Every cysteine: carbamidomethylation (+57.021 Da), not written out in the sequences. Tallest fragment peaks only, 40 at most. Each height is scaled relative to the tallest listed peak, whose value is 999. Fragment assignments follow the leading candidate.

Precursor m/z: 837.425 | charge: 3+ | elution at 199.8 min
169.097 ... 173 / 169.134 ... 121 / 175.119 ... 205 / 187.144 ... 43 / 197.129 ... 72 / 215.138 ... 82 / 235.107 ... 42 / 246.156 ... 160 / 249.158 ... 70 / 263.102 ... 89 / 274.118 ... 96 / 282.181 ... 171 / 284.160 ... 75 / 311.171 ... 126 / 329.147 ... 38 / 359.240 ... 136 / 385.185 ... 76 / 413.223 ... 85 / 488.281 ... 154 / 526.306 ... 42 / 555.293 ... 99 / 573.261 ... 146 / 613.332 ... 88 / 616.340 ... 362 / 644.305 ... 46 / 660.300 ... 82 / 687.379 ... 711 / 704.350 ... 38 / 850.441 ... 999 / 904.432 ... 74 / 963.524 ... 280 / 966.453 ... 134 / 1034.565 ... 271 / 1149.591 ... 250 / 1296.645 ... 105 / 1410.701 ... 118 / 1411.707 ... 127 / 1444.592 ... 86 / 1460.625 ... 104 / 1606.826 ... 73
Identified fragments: y1 at 175.12; y2 at 246.16; y3 at 359.24; y4 at 488.28; y5 at 616.34; y6 at 687.38; y7 at 850.44; y8 at 963.52; y9 at 1034.57; y10 at 1149.59; y12 at 1410.70; y14 at 1606.83; b7 at 704.35; b3-H2O at 274.12; b6-H2O at 555.29; internal PA at 169.10; internal PV-CO at 169.13; internal PV at 197.13; internal SF at 235.11; internal FD at 263.10; internal PAL at 282.18; internal SPV at 284.16; internal PVN at 311.17; internal AQE at 329.15; internal PALM at 413.22; internal PALML at 526.31; internal PVNFDA at 644.31; y12 iso1 at 1411.71
What it could be:
  GSFPALMLSPVNFDALYAQEIAR (confidence 99%)
PTMs: none; Intensity explained: 83%; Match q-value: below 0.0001; Species: Pseudomonas aeruginosa; Observed mass: 2509.253 Da; Order not fixed by the main ion series: G1-M7, L8-S9, P10-V11, N12-F13

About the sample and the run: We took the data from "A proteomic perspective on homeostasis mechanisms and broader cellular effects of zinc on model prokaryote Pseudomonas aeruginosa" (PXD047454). The biological material was derived from Pseudomonas aeruginosa PAO1. Sample details: material: cells; medium: M9 minimal medium; time: 16 h (mid-log phase). Proteins were subjected to digestion with trypsin. Run on Q Exactive.